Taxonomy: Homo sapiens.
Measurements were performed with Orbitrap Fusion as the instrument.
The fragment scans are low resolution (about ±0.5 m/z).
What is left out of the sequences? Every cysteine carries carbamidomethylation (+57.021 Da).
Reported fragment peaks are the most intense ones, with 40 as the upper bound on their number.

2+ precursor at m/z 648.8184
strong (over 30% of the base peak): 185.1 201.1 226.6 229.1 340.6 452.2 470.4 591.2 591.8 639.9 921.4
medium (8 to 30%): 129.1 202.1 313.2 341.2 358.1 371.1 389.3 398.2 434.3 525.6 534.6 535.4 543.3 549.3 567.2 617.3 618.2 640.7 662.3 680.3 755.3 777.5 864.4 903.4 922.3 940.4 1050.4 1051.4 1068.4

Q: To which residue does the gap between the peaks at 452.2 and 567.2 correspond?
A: The gap is 115.0, which matches aspartate (D), residue mass 115.0.

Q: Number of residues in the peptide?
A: Number of residues: 11.

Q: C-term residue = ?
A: Arginine, R.

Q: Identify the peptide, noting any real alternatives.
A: DLEGSDIDTR(+10.01)R(+10.01) [very high]

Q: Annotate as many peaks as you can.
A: y1+ at 185.1 | y3+ at 452.2 | y4+ at 567.2 | y5+ at 680.3 | y5++ at 340.6 | y6++ at 398.2 | y8++ at 470.4 | y9+ at 1068.4 | y10++ at 591.2 | b2+ at 229.1 | b3+ at 358.1 | b6+ at 617.3 | y3-H2O+ at 434.3 | y4-H2O+ at 549.3 | y5-H2O+ at 662.3 | y6-H2O+ at 777.5 | y6-H2O++ at 389.3 | y7-H2O+ at 864.4 | y9-H2O+ at 1050.4 | a2+ at 201.1 | prec-H2O++ at 639.9 | y9-H2O+ iso1 at 1051.4

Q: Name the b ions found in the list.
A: b2, b3 and b6.

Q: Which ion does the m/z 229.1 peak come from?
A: The identity of the m/z 229.1 peak is b2+: the first 2 residues (DL), charge 1+.

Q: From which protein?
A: Exportin-2 (CSE1L, P55060), residues 373 to 383.